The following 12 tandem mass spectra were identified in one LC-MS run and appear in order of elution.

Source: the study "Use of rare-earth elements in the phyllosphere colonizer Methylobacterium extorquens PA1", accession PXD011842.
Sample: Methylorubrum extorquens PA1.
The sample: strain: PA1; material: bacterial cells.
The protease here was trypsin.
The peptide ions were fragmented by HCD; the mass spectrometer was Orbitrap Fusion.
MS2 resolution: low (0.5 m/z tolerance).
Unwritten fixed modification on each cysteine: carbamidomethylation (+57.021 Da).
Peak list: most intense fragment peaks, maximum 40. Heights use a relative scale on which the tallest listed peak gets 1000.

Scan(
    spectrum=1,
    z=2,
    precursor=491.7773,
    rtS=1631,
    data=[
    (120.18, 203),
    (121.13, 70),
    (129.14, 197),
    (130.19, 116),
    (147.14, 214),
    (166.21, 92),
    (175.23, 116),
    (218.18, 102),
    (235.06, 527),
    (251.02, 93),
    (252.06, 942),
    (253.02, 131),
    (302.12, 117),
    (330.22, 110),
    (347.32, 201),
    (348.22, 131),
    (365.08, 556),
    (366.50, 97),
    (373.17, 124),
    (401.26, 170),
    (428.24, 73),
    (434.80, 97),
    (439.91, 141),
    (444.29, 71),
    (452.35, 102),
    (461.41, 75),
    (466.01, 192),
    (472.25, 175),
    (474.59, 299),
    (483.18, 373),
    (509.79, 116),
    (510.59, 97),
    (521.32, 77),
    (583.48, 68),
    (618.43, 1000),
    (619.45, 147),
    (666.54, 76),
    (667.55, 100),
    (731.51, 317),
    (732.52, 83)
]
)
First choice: NHLPGFVAK [99%]
Labelled peaks:
y(6) 618.43
b(2) 252.06
b(3) 365.08
b(2)-NH3 235.06
p-H2O++ 483.18
y(7) 731.51
y(1) 147.14
Imm-F 120.18
y(1)-H2O 129.14
y(6) M+1 619.45
y(2) 218.18
y(8)++ 434.80
y(7)++ 366.50
y(7) M+1 732.52
y(5) 521.32
b(6) 666.54
b(4)-H2O 444.29

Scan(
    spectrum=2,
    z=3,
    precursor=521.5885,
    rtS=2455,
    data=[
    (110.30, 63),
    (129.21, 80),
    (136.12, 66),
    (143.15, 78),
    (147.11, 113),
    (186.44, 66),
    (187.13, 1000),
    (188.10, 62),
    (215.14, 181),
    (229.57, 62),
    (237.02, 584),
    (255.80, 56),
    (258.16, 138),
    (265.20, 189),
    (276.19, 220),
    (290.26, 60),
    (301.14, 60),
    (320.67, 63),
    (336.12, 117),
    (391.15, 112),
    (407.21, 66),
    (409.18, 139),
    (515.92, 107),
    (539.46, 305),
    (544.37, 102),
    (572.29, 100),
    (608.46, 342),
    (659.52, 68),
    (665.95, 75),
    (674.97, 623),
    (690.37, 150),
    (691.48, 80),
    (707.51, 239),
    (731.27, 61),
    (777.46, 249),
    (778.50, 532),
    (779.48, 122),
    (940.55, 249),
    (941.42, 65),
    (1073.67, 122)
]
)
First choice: TLTGLHYSPAMDEK [99%]
Labelled peaks:
a(2) 187.13
y(12)++ 674.97
y(9)++ 539.46
y(8) 940.55
y(7) 777.46
y(2) 276.19
b(2) 215.14
y(6) 690.37
y(2)-H2O 258.16
y(1) 147.11
y(3) 391.15
p-H2O+++ 515.92
y(1)-H2O 129.21
y(6) M+1 691.48
y(12)-H2O++ 665.95
Imm-Y 136.12
y(8) M+1 941.42
y(13)++ 731.27

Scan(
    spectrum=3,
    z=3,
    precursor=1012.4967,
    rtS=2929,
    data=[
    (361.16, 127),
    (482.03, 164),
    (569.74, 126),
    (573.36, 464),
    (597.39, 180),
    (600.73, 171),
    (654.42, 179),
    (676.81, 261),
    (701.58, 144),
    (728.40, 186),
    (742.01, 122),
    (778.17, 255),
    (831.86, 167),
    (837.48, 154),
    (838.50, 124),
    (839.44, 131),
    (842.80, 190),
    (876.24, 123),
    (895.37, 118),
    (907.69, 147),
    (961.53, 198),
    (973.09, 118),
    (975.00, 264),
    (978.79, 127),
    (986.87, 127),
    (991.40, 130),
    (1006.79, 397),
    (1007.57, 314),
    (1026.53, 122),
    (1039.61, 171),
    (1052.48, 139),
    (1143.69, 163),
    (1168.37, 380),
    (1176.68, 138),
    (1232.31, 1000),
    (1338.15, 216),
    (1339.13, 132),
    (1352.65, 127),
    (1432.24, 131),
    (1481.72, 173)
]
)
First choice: IKNQMVRDEAGNVVEGGWTLHQPDGER [90%]
Labelled peaks:
b(22)++ 1232.31
y(5) 573.36
p-H2O+++ 1006.79
b(21)++ 1168.37
y(26)+++ 975.00
y(12)++ 676.81
b(14)++ 778.17
b(24)++ 1338.15
y(18)++ 961.53
b(15)++ 842.80
b(13)++ 728.40
b(5)-H2O 597.39
y(13) 1481.72
y(6) 701.58
y(9) 1052.48
y(3) 361.16
y(12) 1352.65

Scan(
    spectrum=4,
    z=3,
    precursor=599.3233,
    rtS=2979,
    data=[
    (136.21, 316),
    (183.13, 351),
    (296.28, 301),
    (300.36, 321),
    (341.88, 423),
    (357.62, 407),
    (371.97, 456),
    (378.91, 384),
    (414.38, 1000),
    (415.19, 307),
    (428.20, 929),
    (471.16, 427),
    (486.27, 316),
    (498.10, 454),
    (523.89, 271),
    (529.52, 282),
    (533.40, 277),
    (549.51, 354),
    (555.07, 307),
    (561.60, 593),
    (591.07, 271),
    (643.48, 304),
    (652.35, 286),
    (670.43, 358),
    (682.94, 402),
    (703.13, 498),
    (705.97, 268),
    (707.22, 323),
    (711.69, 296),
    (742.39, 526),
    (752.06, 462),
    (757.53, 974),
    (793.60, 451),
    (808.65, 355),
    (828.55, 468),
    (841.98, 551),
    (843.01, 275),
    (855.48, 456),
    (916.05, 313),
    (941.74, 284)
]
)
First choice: IPYTHSGVLASALAMHK [99%]
Labelled peaks:
y(7) 757.53
b(8)++ 428.20
y(16)++ 841.98
y(8) 828.55
b(8) 855.48
y(15)++ 793.60
y(9)++ 471.16
b(7)++ 378.91
y(6) 670.43
y(11)++ 549.51
a(2) 183.13
Imm-Y 136.21
y(4) 486.27
y(14)++ 711.69
y(6)-H2O or y(13)-H2O++ 652.35
y(9) 941.74
y(15)+++ 529.52

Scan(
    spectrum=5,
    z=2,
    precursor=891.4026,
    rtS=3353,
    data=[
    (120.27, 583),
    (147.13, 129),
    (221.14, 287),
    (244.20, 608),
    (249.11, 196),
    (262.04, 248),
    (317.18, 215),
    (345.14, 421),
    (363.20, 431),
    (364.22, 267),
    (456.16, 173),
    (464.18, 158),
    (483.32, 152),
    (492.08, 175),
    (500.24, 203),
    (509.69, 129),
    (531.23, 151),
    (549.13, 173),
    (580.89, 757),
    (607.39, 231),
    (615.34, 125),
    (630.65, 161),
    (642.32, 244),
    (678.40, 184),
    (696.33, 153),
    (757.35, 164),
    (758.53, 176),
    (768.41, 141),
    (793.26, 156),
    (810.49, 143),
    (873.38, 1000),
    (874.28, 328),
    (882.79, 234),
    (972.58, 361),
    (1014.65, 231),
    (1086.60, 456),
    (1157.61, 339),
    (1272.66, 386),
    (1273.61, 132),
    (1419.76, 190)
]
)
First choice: GGFTFDANVDEEQQPK [99%]
Labelled peaks:
y(7) 873.38
y(2) 244.20
Imm-F 120.27
y(9) 1086.60
b(4) 363.20
b(4)-H2O 345.14
y(11) 1272.66
y(8) 972.58
y(10) 1157.61
y(7) M+1 874.28
b(3) 262.04
p-H2O++ 882.79
b(6)-H2O 607.39
y(4) 500.24
y(12) 1419.76
b(7)-H2O 678.40
y(6) 758.53
b(8)-NH3 793.26
b(7) 696.33
y(4)-NH3 483.32
b(8) 810.49
y(11) M+1 1273.61
y(1) 147.13

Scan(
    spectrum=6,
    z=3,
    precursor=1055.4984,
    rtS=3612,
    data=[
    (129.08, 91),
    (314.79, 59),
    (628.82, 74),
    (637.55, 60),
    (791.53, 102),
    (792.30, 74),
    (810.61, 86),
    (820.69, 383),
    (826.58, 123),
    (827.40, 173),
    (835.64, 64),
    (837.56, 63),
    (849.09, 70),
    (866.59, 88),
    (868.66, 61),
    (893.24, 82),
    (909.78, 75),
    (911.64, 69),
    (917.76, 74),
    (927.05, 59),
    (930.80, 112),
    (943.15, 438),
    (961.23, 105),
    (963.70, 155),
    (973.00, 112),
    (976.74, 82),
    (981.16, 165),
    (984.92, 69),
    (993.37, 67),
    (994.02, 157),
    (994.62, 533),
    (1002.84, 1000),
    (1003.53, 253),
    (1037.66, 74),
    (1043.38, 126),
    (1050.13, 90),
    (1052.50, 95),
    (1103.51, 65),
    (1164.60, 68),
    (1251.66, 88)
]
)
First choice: FEVTWGVETDTDDAEGRPVETSDVRPTR [90%]
Labelled peaks:
b(18)-H2O++ 994.62
b(18)++ 1003.53
y(26)+++ 963.70
y(9)-NH3 1043.38
y(15)-H2O++ 826.58
y(25)+++ 930.80
y(23)++ 1251.66
y(16)++ 893.24
y(11)++ 628.82
b(10) 1164.60
y(15)++ 835.64
y(5)++ 314.79

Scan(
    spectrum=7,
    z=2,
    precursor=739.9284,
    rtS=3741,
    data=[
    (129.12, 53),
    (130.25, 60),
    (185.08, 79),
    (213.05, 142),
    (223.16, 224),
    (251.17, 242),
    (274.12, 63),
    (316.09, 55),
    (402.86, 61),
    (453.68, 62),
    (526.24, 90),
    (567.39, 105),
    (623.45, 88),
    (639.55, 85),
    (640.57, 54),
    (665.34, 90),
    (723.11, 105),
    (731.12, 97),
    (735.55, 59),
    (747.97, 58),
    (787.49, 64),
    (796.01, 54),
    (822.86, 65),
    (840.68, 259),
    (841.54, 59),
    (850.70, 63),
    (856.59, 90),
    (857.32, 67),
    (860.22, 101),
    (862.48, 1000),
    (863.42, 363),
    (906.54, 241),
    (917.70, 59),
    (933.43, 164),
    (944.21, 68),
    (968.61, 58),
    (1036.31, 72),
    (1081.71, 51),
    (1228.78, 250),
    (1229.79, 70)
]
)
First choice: HLFQIPVQAAIGGK [90%]
Labelled peaks:
y(9) 840.68
y(12) 1228.78
b(2) 251.17
a(2) 223.16
p-H2O++ 731.12
b(4) 526.24
b(5) 639.55
y(12) M+1 1229.79
y(1)-NH3 130.25
y(9) M+1 841.54
y(1)-H2O 129.12
y(11) 1081.71

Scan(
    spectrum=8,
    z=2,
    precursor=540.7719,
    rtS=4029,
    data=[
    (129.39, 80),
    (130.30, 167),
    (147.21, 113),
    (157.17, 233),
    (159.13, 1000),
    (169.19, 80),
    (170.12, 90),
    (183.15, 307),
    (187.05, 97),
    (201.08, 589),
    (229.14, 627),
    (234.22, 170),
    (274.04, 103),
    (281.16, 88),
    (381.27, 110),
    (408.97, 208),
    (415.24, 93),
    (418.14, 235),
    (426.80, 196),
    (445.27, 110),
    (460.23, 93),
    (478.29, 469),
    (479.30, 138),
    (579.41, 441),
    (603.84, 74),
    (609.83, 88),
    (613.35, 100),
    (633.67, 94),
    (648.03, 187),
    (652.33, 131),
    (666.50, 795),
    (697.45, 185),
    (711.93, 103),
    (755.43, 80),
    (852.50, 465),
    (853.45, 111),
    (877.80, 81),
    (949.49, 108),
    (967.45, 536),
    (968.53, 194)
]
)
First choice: IDWSTPFSK [99%]
Labelled peaks:
Imm-W 159.13
y(6) 666.50
b(2) 229.14
a(2) 201.08
y(8) 967.45
y(4) 478.29
y(7) 852.50
y(5) 579.41
y(7)++ 426.80
y(8) M+1 968.53
y(2) 234.22
y(4) M+1 479.30
y(1) 147.21
y(7) M+1 853.45
y(3) 381.27
y(8)-H2O 949.49
b(3) 415.24

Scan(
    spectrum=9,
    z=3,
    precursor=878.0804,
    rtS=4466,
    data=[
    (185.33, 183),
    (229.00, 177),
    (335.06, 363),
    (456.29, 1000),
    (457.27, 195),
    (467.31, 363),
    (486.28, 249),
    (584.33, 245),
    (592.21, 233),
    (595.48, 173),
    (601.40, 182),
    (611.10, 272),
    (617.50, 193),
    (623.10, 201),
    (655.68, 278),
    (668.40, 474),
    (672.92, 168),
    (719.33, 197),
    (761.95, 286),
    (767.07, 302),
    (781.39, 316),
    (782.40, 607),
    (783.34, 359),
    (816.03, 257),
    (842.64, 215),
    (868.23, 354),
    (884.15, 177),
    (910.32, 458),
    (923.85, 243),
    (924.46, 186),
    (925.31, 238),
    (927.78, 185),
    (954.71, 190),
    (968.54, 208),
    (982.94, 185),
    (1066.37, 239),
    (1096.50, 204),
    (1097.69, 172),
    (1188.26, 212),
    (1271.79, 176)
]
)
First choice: CGGGYCGVIAATAGAGLDAQNPDPALR [90%]
Labelled peaks:
y(4) 456.29
y(7) 782.40
y(6) 668.40
y(8) 910.32
y(7) M+1 783.34
b(12)++ 584.33
b(11) 1066.37
y(10) 1096.50
y(4) M+1 457.27
b(9) 924.46
b(21)++ 982.94
y(10) M+1 1097.69

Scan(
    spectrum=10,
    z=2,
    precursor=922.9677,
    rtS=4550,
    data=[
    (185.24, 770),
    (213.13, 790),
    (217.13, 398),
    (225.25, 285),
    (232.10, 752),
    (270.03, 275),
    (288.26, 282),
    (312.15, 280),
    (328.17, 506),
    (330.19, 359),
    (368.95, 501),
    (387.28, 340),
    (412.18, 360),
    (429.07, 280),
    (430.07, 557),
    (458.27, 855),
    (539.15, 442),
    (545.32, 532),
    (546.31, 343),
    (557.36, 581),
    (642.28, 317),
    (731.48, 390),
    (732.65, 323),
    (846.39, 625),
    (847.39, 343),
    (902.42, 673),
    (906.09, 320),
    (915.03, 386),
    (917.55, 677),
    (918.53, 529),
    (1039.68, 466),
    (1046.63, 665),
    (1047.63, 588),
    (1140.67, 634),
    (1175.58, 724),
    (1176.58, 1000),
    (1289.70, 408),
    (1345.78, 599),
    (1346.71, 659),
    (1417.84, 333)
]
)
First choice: VIDTAGLEEADADSLLGR [99%]
Labelled peaks:
y(4) 458.27
b(2) 213.13
a(2) 185.24
y(2) 232.10
y(11) 1175.58
y(9) 917.55
y(10) 1046.63
y(8) 846.39
y(13) 1345.78
b(6) 557.36
y(5) 545.32
b(3) 328.17
y(7) 731.48
y(8) M+1 847.39
b(4) 429.07

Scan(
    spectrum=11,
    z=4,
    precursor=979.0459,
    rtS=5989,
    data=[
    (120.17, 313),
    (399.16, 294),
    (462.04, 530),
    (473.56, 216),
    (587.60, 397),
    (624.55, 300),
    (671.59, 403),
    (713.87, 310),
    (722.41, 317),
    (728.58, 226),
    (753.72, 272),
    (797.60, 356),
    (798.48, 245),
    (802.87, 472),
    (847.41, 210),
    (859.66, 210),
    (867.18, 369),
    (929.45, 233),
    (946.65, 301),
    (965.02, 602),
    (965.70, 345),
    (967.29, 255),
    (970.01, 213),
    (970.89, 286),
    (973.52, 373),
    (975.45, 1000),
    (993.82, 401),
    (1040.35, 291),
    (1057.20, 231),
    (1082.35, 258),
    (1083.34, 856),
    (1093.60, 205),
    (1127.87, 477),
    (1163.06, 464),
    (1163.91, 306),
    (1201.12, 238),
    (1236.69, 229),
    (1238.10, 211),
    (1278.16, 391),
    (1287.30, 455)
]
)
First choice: VIPARAEGVLQIVTREPVGPVAAFTPWNFPINQAVR [90%]
Labelled peaks:
b(18)++ 965.02
b(15)++ 802.87
b(23)++ 1163.06
y(11)++ 671.59
b(19)++ 993.82
y(5) 587.60
b(16)++ 867.18
y(7) 797.60
Imm-F 120.17
b(12)++ 624.55
y(7)++ 399.16
b(24)++ 1236.69
y(26)+++ 970.01

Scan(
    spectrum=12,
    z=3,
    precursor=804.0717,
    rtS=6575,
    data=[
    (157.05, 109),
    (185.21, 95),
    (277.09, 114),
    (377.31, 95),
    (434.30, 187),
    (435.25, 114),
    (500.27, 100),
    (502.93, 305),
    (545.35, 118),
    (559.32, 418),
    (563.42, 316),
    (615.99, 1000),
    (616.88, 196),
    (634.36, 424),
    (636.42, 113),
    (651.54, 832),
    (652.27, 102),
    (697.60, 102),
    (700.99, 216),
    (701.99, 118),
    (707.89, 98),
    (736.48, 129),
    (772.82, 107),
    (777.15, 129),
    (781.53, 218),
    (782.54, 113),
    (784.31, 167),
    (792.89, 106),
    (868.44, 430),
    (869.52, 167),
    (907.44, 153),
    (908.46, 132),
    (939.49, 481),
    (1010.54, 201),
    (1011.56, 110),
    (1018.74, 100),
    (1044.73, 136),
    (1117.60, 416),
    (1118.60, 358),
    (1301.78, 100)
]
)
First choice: APSMIDEYPILAVAASFAEGTTR [99%]
Labelled peaks:
b(11)++ 615.99
b(12)++ 651.54
y(9) 939.49
y(8) 868.44
y(6) 634.36
b(10)++ 559.32
b(10) 1117.60
y(5) 563.42
b(9)++ 502.93
y(7) 781.53
b(13)++ 700.99
y(10) 1010.54
y(4) 434.30
y(8) M+1 869.52
b(8) 907.44
b(14)++ 736.48
y(5)-H2O 545.35
y(7) M+1 782.54
y(10) M+1 1011.56
b(12) 1301.78
b(5) 500.27
y(3) 377.31